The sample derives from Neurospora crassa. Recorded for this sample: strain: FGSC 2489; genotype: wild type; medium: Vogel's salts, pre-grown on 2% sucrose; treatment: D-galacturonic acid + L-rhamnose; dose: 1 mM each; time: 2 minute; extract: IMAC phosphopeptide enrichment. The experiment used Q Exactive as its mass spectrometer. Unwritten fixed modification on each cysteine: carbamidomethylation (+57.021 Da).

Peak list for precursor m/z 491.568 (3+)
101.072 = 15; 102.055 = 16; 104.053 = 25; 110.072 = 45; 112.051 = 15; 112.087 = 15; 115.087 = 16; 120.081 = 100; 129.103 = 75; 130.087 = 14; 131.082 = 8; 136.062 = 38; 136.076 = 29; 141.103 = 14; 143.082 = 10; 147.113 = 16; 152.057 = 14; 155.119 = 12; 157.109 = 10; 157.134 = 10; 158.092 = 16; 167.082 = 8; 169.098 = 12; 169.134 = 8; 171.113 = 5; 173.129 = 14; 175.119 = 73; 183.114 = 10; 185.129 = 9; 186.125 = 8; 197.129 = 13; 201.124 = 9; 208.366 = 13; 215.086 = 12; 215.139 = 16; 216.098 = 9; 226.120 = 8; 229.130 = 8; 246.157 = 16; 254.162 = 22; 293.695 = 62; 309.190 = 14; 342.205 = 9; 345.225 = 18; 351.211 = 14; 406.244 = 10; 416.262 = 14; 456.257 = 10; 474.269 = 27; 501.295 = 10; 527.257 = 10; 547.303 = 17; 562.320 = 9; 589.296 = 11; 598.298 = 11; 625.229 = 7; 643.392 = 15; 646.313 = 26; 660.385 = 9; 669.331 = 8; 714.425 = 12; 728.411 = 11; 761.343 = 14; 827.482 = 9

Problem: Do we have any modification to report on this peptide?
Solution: Yes, the peptide carries phosphorylation on S4.

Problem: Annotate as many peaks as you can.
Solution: 175.12 y1+, 246.16 y2+, 345.23 y3+, 474.27 y4+, 589.30 y5+, 646.31 y6+, 761.34 y7+, 157.11 y1-H2O+, 158.09 y1-NH3+, 229.13 y2-NH3+, 456.26 y4-H2O+, 501.30 b4-H3PO4+, 102.06 Imm-E, 112.09 Imm-R-NH3, 120.08 Imm-F

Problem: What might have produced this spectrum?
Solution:
* RKFS[Phospho]LDGDEVAR (0.99)

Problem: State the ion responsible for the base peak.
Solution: mz=120.081; ion=Imm-F; description=the immonium ion of phenylalanine

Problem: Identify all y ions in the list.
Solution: y1, y2, y3, y4, y5, y6 and y7.